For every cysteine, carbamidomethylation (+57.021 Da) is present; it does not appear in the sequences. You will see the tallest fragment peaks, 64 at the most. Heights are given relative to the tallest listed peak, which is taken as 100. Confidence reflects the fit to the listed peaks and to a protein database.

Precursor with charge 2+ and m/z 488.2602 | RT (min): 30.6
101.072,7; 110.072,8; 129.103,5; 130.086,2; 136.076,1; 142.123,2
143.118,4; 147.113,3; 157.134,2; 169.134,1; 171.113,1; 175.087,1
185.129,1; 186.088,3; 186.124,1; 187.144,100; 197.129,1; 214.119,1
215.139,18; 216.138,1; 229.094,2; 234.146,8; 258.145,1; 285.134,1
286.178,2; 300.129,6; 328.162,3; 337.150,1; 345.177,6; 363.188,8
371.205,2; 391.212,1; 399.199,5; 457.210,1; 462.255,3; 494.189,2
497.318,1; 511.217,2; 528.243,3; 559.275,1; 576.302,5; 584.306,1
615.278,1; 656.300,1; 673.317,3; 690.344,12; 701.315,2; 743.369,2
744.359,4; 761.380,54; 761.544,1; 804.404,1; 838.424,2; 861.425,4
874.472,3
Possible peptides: {"TLANNVESK": "99%"}
Modified residues: none
Monoisotopic mass: 974.5033 Da
Precursor error: +2.6 ppm
Explained intensity: 83%
Peptide ends: one end was not made by the enzyme
Matched peaks: 129.10: y1-H2O, 130.09: y1-NH3, 147.11: y1, 157.13: internal-LA-CO, 185.13: internal-LA, 186.09: internal-AN, 186.12: internal-NV-CO, 187.14: a2, 197.13: b2-H2O, 214.12: internal-NV, 215.14: b2, 216.14: y2-H2O, 229.09: internal-NN, 234.15: y2, 286.18: b3, 300.13: internal-ANN, 328.16: internal-NNV, 345.18: y3-H2O, 363.19: y3, 399.20: internal-ANNV, 462.26: y4, 559.28: y5-NH3, 576.30: y5, 673.32: y6-NH3, 690.34: y6, 743.37: y7-H2O, 744.36: y7-NH3, 761.38: y7, 874.47: y8

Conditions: Peptides were produced with trypsin as the protease. These are HCD spectra.